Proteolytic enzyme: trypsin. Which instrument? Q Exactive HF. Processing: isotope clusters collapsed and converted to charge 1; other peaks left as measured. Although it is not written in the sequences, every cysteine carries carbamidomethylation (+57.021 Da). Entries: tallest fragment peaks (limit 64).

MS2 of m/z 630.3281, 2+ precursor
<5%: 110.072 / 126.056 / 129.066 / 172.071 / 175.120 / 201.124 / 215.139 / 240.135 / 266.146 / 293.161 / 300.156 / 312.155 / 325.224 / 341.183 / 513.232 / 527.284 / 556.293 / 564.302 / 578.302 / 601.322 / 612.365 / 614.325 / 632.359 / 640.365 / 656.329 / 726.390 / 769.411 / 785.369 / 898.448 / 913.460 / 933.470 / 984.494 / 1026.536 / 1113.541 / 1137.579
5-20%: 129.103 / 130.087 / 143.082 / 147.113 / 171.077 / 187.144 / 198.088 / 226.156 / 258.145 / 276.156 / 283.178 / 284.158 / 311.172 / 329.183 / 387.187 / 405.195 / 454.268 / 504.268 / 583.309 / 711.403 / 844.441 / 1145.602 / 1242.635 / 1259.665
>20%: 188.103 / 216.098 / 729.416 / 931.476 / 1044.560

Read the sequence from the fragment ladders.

The neutral mass of the precursor (m/z 630.3281, 2+) is 1258.642 Da.

Stepping through the y ions from the C-terminus, beginning from water plus a proton (19.018):
y1 147.113: +128.095 = K
y2 276.156: +129.043 = E
y3 405.195: +129.039 = E
y4 504.268: +99.073 = V
y5 632.359: +128.091 = K
y6 729.416: +97.057 = P
y7 844.441: +115.025 = D
y8 931.476: +87.035 = S
y9 1044.560: +113.084 = L/I
y10 1145.602: +101.042 = T
MH+ - last y ion: 114.05 = N

b series, reading in from the N-terminus, initial value a proton (1.007):
b2 216.098: +215.091 = a gap (could be N + T, or Q + S, in either order)
b3 329.183: +113.085 = L/I
b? 984.494: +655.311 = a gap that this step does not resolve
b? 1113.541: +129.047 = E
Gap between the last b ion and the whole peptide (MH+, less water): 128.10 = K

Sequence matched: NTLSDPKVEEK (theoretical mass 1258.640 Da). Caveat: nothing in these steps tells L from I.

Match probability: 0.99
Ions assigned: y6 = 729.416 | y8 = 931.476 | y9 = 1044.560 | b2 = 216.098 | a2 = 188.103 | b2-H2O = 198.088 | b3-H2O = 311.172 | y7 = 844.441 | int(PK) = 226.156 | y1-H2O = 129.103 | y2 = 276.156 | int(PKVEE) = 583.309 | y10 = 1145.602 | y1 = 147.113 | y2-H2O = 258.145 | b3 = 329.183 | y4 = 504.268 | y6-H2O = 711.403 | int(TL-CO) = 187.144 | int(PKVE) = 454.268 | y1-NH3 = 130.087 | y3 = 405.195 | y3-H2O = 387.187 | int(PKV) = 325.224 | y8-H2O = 913.460 | b5-H2O = 513.232 | y10-H2O(2+) = 564.302 | b9 = 984.494 | int(TL) = 215.139 | b3-NH3 = 312.155 | y5 = 632.359 | b10 = 1113.541 | int(LS) = 201.124 | int(DPK) = 341.183